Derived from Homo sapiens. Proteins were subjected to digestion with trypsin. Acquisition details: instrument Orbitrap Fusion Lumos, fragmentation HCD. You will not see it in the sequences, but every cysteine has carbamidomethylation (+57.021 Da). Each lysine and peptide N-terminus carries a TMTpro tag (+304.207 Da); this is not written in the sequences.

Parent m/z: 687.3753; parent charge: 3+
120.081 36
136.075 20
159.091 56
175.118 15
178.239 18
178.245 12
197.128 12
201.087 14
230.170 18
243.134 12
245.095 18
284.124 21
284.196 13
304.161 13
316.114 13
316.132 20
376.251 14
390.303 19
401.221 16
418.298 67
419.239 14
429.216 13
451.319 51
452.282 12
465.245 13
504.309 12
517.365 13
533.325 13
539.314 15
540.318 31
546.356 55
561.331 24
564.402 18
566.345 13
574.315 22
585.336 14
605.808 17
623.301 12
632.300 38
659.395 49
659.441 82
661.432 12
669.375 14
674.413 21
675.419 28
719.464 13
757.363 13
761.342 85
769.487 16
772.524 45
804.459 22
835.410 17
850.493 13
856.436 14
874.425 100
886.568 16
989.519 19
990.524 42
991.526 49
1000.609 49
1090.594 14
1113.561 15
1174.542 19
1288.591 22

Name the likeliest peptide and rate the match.
IQILNNWLEAQEER
Reliability: 0.99

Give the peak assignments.
874.425 is y7, 761.342 is y6, 659.441 is b3, 418.298 is b1, 159.091 is imm. W, 546.356 is b2, 1000.609 is b6, 772.524 is b4, 632.300 is y5, 1288.591 is y10, 390.303 is a1, 1174.542 is y9, 886.568 is b5, 175.118 is y1, 201.087 is EA internal, 429.216 is WLE internal, 304.161 is y2, 243.134 is LE internal